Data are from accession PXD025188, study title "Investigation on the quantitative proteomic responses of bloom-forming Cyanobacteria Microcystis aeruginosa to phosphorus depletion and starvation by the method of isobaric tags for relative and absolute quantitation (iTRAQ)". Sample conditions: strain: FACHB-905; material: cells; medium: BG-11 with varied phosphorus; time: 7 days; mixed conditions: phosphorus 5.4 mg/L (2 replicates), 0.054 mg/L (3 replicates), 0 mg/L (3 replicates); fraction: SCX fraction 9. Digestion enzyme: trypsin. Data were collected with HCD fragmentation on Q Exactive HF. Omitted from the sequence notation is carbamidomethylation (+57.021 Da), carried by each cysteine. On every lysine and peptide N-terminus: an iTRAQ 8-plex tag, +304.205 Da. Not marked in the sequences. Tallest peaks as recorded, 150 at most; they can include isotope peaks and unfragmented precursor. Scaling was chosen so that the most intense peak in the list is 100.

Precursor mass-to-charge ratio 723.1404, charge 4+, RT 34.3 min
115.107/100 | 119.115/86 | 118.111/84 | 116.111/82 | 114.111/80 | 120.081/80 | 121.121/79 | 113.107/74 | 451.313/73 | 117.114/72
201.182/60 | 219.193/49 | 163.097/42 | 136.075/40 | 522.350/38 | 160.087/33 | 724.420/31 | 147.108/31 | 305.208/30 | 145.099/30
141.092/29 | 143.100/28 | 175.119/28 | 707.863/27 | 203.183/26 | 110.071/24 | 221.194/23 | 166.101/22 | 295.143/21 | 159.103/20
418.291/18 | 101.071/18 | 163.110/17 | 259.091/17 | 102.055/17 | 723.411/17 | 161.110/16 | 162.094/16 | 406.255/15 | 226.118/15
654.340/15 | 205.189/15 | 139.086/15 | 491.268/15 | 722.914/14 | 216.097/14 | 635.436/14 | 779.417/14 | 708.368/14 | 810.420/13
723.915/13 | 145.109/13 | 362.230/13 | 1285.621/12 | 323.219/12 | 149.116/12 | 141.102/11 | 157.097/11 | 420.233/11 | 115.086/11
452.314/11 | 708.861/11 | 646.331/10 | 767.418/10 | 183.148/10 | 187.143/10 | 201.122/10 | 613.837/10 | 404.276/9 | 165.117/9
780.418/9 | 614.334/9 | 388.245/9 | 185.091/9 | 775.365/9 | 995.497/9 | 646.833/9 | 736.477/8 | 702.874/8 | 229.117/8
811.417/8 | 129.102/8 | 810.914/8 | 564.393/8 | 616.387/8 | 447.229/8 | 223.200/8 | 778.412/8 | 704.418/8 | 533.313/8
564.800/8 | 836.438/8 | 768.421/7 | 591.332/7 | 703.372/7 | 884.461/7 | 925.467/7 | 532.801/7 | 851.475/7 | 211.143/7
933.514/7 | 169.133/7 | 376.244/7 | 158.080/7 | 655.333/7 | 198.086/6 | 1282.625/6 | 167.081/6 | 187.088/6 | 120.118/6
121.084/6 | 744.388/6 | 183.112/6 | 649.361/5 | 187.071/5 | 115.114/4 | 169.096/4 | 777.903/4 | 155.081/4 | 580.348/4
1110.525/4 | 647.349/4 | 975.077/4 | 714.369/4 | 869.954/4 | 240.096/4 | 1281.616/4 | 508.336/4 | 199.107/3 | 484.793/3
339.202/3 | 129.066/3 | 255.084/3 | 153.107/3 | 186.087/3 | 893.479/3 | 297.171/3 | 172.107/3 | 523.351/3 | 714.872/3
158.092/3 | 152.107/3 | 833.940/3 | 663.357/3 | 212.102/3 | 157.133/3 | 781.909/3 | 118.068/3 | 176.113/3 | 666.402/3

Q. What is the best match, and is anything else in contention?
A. TPIIM[+15.9949]HDYLTGGFTANTTLAK - 0.95

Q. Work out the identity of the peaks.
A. 451.31 y1 +K | 522.35 y2 +A | 635.44 y3 +L | 736.48 y4 +T | 406.26 b1 +T | 616.39 b3 +PI | 564.80 b7++ | 646.33 b8++ +Y | 702.87 b9++ +L | 781.91 b11++ +TG | 810.42 b12++ +G | 744.39 b10-H2O++ | 925.47 b14-H2O++ | 110.07 imm(H) | 136.08 imm(Y) | 305.21 whole tag | 113.11 tag reporter | 114.11 tag reporter | 115.11 tag reporter | 115.11 tag reporter | 116.11 tag reporter | 117.11 tag reporter | 118.11 tag reporter | 119.12 tag reporter | 120.12 tag reporter | 121.12 tag reporter | 452.31 y1 isotope | 523.35 y2 isotope | 646.83 b8++ isotope | 703.37 b9++ isotope